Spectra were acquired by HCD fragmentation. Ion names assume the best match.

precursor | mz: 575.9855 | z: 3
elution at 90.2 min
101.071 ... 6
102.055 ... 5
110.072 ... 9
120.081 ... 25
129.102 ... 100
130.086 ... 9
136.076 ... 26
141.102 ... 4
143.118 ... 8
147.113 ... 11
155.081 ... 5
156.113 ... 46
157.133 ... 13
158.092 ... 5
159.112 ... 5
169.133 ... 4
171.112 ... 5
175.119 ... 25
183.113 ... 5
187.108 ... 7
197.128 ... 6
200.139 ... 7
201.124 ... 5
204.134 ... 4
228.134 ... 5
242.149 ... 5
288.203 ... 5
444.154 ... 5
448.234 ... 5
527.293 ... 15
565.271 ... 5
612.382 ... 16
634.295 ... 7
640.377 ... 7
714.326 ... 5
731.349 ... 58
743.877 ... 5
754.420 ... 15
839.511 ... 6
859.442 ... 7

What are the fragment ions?
- 175.119: y1
- 288.203: y2
- 448.234: y3
- 634.295: y5
- 731.349: y6
- 859.442: y7
- 640.377: b6
- 754.420: b7
- 158.092: y1-17
- 714.326: y6-17
- 444.154: int(PGEC(cam))
- 102.055: Imm-E

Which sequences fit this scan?
#1 (ac)-LVASNLNLKPGEC(cam)LR (90%)

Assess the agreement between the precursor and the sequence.
Against the calculated m/z of 575.9821, the error is +6.0 ppm.

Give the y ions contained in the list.
y1, y2, y3, y5, y6 and y7.

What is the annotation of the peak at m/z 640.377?
m/z 640.377: b6, the first 6 residues (LVASNL), charge 1+.